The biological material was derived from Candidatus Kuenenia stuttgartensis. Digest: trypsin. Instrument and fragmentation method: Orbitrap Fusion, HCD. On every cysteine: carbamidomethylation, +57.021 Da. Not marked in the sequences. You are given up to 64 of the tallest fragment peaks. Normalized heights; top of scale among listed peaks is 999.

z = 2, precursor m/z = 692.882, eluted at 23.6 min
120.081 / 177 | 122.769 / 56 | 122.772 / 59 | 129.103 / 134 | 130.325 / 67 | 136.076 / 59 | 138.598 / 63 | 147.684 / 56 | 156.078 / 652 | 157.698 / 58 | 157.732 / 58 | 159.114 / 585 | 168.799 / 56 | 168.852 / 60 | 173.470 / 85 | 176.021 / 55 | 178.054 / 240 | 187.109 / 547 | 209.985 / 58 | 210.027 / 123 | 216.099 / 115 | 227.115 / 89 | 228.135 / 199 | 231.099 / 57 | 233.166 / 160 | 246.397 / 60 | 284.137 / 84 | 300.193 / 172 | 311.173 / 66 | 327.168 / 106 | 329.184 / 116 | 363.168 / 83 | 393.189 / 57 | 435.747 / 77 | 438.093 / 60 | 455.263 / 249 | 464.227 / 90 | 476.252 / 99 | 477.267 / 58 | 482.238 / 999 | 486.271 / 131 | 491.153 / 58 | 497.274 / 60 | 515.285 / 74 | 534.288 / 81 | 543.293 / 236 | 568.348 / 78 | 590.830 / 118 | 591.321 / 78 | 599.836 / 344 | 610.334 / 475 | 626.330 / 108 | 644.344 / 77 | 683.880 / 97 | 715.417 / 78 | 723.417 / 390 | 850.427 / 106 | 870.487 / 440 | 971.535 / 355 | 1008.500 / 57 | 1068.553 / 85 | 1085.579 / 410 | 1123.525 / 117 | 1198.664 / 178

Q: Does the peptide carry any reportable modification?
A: None to report.

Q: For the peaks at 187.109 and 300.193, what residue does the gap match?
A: The distance between the peaks is 113.084, which fits the residue mass of leucine or isoleucine (L/I), 113.084.

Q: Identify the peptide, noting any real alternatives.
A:
1. SVLNTFIKPTGAH [99%]

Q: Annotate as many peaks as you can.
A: y1 +H 156.078; y2 +A 227.115; y3 +G 284.137; y5 +PT 482.238; y6 +K 610.334; y7 +I 723.417; y8 +F 870.487; y8++ 435.747; y9 +T 971.535; y9++ 486.271; y10 +N 1085.579; y10++ 543.293; y11 +L 1198.664; y11++ 599.836; b2 +SV 187.109; b3 +L 300.193; b5 +NT 515.285; y5-H2O 464.227; y9-H2O++ 477.267; y10-NH3 1068.553; y10-H2O++ 534.288; y11-H2O++ 590.830; y11-NH3++ 591.321; b5-H2O 497.274; b6-H2O 644.344; a2 159.114; prec-H2O++ 683.880; int NT 216.099; int LN 228.135; int LNT-H2O 311.173; int PTGA 327.168; int LNT 329.184; int NTF 363.168; int LNTF 476.252; immonium F 120.081

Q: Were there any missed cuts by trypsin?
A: No.

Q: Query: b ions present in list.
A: b2, b3 and b5.

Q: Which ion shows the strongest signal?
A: Peak at m/z 482.238, assigned y5: the last 5 residues (PTGAH), charge 1+.

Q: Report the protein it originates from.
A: DevR family CRISPR-associated autoregulator (KSMBR1_0479, Q1Q4B5, Kuenenia stuttgartiensis), residues 234 to 246 (shared; other genes: 1).